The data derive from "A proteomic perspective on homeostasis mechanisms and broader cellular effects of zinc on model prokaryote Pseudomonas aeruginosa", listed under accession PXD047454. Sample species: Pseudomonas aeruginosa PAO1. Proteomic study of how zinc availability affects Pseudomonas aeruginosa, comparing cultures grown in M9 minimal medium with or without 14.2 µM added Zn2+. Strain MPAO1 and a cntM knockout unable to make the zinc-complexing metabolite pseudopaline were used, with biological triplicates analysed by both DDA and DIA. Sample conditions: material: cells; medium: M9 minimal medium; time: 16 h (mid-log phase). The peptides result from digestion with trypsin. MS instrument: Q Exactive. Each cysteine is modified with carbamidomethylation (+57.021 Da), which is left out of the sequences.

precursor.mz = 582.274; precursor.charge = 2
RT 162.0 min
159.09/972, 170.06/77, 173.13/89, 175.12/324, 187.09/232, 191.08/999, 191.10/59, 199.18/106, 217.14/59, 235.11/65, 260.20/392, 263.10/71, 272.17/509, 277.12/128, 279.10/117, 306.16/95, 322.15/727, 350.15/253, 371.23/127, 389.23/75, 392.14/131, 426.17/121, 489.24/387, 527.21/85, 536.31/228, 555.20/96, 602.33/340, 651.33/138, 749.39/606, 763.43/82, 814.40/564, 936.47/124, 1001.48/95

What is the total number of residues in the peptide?
8 residues in total.

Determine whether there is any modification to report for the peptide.
Nope.

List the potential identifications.
1) YWYDFELK, 99%

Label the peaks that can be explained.
260.20 y2 | 389.23 y3 | 536.31 y4 | 651.33 y5 | 814.40 y6 | 350.15 b2 | 371.23 y3-H2O | 322.15 a2 | 235.11 int. DF-CO | 263.10 int. DF | 277.12 int. FE | 279.10 int. YD | 392.14 int. DFE | 426.17 int. YDF | 555.20 int. YDFE | 159.09 W immonium